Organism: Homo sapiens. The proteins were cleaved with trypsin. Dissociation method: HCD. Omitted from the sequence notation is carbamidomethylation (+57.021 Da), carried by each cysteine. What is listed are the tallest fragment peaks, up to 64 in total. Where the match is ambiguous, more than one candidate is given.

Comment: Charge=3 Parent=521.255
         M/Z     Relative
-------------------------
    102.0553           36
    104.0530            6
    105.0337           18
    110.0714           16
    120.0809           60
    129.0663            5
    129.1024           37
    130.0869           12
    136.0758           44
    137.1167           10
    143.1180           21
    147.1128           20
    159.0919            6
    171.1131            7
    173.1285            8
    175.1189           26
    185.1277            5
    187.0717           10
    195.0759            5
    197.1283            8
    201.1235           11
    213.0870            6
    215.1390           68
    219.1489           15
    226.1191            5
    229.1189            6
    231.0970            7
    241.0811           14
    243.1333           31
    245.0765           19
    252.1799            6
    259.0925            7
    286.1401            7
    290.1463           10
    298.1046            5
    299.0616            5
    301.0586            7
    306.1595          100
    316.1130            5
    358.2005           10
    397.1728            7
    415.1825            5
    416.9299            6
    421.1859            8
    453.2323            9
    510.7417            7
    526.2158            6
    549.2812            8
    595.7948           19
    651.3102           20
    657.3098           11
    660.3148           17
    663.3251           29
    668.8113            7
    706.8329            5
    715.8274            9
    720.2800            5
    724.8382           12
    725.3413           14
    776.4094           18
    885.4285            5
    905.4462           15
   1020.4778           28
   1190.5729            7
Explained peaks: 175.1189 y1 +R, 306.1595 y2 +M, 421.1859 y3 +D, 549.2812 y4 +K, 663.3251 y5 +N, 776.4094 y6 +I, 905.4462 y7 +Q[Deamidated], 453.2323 y7²⁺, 1020.4778 y8 +D, 510.7417 y8²⁺, 1190.5729 y10 +GL, 595.7948 y10²⁺, 660.3148 y11²⁺ +E, 724.8382 y12²⁺ +E, 243.1333 b2 +IE, 657.3098 b6, 651.3102 y11-H2O²⁺, 715.8274 y12-H2O²⁺, 215.1390 a2, 143.1180 internal GL-CO, 171.1131 internal GL, 187.0717 internal EG, 201.1235 internal LD-CO, 229.1189 internal LD, 231.0970 internal EE-CO, 241.0811 internal EE-H2O, 245.0765 internal DQ[Deamidated], 259.0925 internal EE, 286.1401 internal GLD, 298.1046 internal EEG-H2O, 316.1130 internal EEG, 415.1825 internal EGLD, 102.0553 imm E, 104.0530 imm M, 725.3413 y12²⁺ iso1
Hits: {"IEEGLDQ[Deamidated]INKDMR": "99%"}
Mods: deamidation on Q7; Intensity explained: 63%; Bond coverage: 11 of 12; From protein: Synaptosomal-associated protein 23 (SNAP23, O00161); Location: 55-67; Residues whose order the peaks leave open: G4-L5